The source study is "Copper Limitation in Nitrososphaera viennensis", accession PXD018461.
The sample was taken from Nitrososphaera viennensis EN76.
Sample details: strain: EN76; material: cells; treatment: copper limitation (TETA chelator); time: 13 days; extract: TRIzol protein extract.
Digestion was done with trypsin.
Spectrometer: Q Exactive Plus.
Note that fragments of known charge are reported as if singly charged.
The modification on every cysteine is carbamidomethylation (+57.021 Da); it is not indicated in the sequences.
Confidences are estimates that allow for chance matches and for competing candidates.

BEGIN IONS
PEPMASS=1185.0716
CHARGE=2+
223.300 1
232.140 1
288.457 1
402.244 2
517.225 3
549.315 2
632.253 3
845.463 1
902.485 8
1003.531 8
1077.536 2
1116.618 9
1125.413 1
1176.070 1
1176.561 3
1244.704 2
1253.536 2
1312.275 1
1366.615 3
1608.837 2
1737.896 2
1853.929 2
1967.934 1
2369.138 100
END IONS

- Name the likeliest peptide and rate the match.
  * SEKGDDEGGSYKLTGPAQFGLGR (prob. 99%)

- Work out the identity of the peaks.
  {"2369.138": "prec", "1116.618": "y11", "902.485": "y9", "1003.531": "y10", "517.225": "b5", "632.253": "b6", "1176.561": "prec-NH3^2", "1366.615": "b13", "1608.837": "y16", "1253.536": "b12", "402.244": "y4", "1244.704": "y12", "549.315": "y5", "1737.896": "y17", "845.463": "y8", "232.140": "y2", "1176.070": "prec-H2O^2"}